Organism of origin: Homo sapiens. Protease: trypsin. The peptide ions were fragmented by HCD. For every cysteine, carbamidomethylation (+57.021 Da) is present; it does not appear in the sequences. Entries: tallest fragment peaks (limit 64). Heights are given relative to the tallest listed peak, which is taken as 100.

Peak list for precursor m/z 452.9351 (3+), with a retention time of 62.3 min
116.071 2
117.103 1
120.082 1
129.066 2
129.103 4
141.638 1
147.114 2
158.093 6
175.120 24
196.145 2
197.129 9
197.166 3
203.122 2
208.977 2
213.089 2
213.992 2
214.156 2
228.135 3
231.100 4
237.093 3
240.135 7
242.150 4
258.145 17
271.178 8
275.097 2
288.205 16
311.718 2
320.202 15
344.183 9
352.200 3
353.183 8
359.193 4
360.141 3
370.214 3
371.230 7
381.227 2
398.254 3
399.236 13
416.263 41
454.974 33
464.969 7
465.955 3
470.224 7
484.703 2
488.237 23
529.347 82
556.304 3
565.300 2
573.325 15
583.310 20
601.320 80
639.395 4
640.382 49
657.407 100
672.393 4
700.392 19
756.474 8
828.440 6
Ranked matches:
- KETEIVQLQIR | 0.99
Monoisotopic mass: 1355.7773 Da | Precursor mass error: +4.6 ppm | Source protein: Kinesin-like protein KIF16B (KIF16B, Q96L93) | Order not shown by the fragments: K1-E2
Identified fragments: 657.407: y5, 529.347: y4, 601.320: b5, 640.382: y5-NH3, 416.263: y3, 175.120: y1, 488.237: b4, 583.310: b5-H2O, 700.392: b6, 258.145: b2, 288.205: y2, 573.325: a5, 399.236: y3-NH3, 344.183: int TEI, 756.474: y6, 271.178: y2-NH3, 470.224: b4-H2O, 240.135: b2-H2O, 158.093: y1-NH3, 242.150: int QL, 672.393: a6, 231.100: int ET, 359.193: b3, 360.141: int ETE, 228.135: int VQ, 398.254: y3-H2O, 214.156: int QL-CO, 213.089: int ET-H2O